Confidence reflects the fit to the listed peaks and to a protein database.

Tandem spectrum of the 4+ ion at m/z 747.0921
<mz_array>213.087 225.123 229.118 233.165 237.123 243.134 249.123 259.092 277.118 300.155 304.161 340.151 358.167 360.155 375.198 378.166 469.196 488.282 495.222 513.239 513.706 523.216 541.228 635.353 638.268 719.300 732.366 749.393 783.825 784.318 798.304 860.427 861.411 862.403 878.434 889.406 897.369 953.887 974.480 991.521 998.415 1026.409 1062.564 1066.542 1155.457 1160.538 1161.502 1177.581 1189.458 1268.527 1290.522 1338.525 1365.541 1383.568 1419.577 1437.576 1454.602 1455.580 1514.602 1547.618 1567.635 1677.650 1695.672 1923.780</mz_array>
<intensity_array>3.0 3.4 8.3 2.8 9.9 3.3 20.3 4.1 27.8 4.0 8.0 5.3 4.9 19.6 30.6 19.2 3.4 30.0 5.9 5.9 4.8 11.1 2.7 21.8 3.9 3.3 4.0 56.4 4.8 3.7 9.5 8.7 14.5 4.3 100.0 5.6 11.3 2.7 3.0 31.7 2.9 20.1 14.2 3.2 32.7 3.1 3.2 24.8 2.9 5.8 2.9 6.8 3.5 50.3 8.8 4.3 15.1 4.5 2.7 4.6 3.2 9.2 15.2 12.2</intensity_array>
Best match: FETYPGMGHSAC[+57.0215]VEELDAIENFLAER (prob. 99%)
Modifications: carbamidomethylation on C12
Error: +2.4 ppm
Backbone bonds with an ion: 16 of 25
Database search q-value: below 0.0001
Order taken from the database: F1-E2, P5-C12, E25-R26
Fragment assignments:
internal EL-H2O	225.12
internal VE	229.12
internal EL	243.13
a2	249.12
internal EE	259.09
b2	277.12
internal LDA	300.16
y2	304.16
y3-NH3	358.17
b3-H2O	360.16
y3	375.20
b3	378.17
y4	488.28
b4-H2O	523.22
b4	541.23
y5	635.35
b13^2+	719.30
y6-NH3	732.37
y6	749.39
b14^2+	783.83
y7-H2O	860.43
y7-NH3	861.41
y7	878.43
y8	991.52
y9	1062.56
y10	1177.58
b12	1338.53
b13-H2O	1419.58
b13	1437.58
b15-H2O	1677.65
b15	1695.67
b17	1923.78

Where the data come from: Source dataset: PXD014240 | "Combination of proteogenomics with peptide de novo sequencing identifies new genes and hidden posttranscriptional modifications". Sample species: Sordaria macrospora. Sample conditions: strain: R19027 (wild type); genotype: wild type; genome: PRJNA391581; material: mycelium; time: 7 days; medium: BMM liquid medium; method: trypsin digestion, pH 8. Enzymatic digestion was performed using trypsin.